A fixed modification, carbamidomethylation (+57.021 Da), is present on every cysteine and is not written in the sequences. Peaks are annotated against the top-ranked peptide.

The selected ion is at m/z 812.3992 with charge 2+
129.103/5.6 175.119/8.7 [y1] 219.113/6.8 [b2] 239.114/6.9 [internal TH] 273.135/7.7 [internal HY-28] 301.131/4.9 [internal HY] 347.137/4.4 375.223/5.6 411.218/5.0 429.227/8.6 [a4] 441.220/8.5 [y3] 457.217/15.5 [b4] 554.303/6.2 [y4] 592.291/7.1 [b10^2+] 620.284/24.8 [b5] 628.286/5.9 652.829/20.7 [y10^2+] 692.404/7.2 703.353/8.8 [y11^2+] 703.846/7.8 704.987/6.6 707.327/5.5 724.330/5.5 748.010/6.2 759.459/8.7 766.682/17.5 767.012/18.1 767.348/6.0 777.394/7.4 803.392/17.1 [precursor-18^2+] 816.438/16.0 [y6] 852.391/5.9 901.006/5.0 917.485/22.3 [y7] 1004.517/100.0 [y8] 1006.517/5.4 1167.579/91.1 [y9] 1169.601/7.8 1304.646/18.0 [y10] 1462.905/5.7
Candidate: AFTHYSTYVLHER
Confidence: very high
Monoisotopic mass: 1622.7841 Da
Precursor mass error: -0.2 ppm
Intensity explained: 72%
Backbone bonds with an ion: 9 of 12
Observed mass: 1622.784 Da
Order not shown by the fragments: A1-F2, Y8-V9, H11-E12

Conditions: Sampled organism(s): Homo sapiens. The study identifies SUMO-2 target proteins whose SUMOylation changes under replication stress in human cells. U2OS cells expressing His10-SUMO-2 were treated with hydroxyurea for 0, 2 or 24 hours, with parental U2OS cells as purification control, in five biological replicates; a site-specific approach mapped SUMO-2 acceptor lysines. Conditions of this sample: strain: U2OS; treatment: hydroxyurea; time: 2 h; extract: His10-SUMO-2 conjugate purification (denaturing). Enzyme used for proteolysis: trypsin. Precursors were fragmented using HCD.